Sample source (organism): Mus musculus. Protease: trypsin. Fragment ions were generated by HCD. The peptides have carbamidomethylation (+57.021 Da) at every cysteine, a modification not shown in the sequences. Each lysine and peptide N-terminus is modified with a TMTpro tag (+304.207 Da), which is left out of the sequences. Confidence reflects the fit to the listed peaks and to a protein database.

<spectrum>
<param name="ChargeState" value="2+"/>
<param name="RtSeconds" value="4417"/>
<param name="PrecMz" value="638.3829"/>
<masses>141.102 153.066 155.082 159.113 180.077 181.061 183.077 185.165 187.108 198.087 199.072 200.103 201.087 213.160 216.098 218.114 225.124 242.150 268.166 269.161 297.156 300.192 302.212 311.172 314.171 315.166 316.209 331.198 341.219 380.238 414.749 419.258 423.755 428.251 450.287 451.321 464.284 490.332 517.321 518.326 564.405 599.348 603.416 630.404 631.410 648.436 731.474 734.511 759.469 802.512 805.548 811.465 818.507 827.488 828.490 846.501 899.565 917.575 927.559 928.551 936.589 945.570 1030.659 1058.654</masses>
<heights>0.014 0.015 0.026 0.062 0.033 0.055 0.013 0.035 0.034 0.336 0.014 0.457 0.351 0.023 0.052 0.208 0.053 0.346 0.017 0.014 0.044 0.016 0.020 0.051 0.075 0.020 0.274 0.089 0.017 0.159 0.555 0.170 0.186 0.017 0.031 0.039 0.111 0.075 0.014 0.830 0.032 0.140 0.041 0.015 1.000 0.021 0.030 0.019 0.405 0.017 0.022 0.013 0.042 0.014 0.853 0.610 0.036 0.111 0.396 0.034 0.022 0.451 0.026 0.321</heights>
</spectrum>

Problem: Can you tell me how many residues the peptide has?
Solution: A total of 9 residues.

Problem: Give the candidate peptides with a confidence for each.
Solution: NVIQSVLQA - confident

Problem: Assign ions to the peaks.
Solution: b(3) = 631.410, b(5)-H2O = 828.490, b(2) = 518.326, b(5) = 846.501, y(2)-H2O = 200.103, b(6) = 945.570, b(4) = 759.469, b(6)-H2O = 927.559, y(2)-NH3 = 201.087, internal IQ = 242.150, internal QS-H2O = 198.087, b(7) = 1058.654, y(2) = 218.114, b(1) = 419.258, a(6) = 917.575, y(3) = 331.198, a(2) = 490.332, y(3)-NH3 = 314.171, internal SV-CO = 159.113, internal QS = 216.098, internal QSV-H2O = 297.156, a(5) = 818.507, a(3) = 603.416, internal VI-CO = 185.165, b(6)-NH3 = 928.551, internal SV = 187.108, a(4) = 731.474, a(7) = 1030.659, internal VI = 213.160, internal QSV = 315.166, internal VIQS = 428.251, internal VIQ = 341.219, internal SVL = 300.192

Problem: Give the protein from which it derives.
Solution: Cytoplasmic FMR1-interacting protein 1 (Cyfip1, Q7TMB8), residues 505 to 513.